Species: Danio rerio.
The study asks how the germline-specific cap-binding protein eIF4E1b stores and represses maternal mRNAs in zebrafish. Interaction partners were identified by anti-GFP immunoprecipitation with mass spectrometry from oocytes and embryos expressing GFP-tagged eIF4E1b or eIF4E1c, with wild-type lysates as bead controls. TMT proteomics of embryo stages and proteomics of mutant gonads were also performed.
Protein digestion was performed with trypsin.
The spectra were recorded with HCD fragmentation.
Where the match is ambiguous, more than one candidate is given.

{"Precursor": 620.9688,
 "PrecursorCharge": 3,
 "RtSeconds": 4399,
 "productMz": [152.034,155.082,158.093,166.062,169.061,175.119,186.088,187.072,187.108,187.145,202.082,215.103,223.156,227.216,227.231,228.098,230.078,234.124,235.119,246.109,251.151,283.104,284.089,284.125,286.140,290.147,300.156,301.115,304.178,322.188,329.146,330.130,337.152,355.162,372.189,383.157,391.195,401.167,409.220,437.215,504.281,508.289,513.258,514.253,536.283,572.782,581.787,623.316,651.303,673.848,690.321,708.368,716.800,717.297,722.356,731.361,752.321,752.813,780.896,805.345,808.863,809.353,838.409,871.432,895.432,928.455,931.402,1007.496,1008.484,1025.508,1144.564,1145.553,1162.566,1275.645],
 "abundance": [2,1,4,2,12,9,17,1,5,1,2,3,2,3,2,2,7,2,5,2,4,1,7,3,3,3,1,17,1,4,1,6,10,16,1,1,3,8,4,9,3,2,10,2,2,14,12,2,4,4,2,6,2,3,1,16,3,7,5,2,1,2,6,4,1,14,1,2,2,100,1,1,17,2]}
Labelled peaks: {"y1 +R": 175.119, "y3 +SE": 391.195, "y4 +L": 504.281, "y6 +GF": 708.368, "y7 +Y": 871.432, "y8 +G": 928.455, "y9 +P": 1025.508, "y9 2+": 513.258, "y10 +H": 1162.566, "y10 2+": 581.787, "y11 +I": 1275.645, "y12 2+ +A": 673.848, "y13 2+ +D": 731.361, "y14 2+ +V": 780.896, "y15 2+ +D": 838.409, "y16 2+ +N": 895.432, "b2 +AN": 186.088, "b3 +D": 301.115, "y9-H2O": 1007.496, "y9-NH3": 1008.484, "y10-H2O": 1144.564, "y10-H2O 2+": 572.782, "y13-H2O 2+": 722.356, "b2-NH3": 169.061, "b3-H2O": 283.104, "b3-NH3": 284.089, "b4-NH3": 383.157, "a2": 158.093, "internal PG": 155.082, "internal DA": 187.072, "internal DV-CO": 187.108, "internal ND-CO": 202.082, "internal DV": 215.103, "internal IH-CO": 223.156, "internal ND": 230.078, "internal HP": 235.119, "internal IH": 251.151, "internal VDA": 286.140, "internal DAI": 300.156, "internal AIH": 322.188, "internal NDV": 329.146, "internal DVD": 330.130, "internal DVDA": 401.167, "internal DAIH": 437.215}
Putative peptide: ANDVDAIHPGYGFLSER [firm]
Molecular formula: C82H121N23O27; Calculated monoisotopic mass: 1859.8802 Da; Precursor mass error: +2.3 ppm; Backbone bonds with an ion: 14 of 16; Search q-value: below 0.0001; From protein: Pyruvate carboxylase (pcxa, A0A0R4IFJ4); Protein's organism: Danio rerio; Precursor neutral mass: 1859.885 Da; Order not shown by the fragments: G12-F13, S15-E16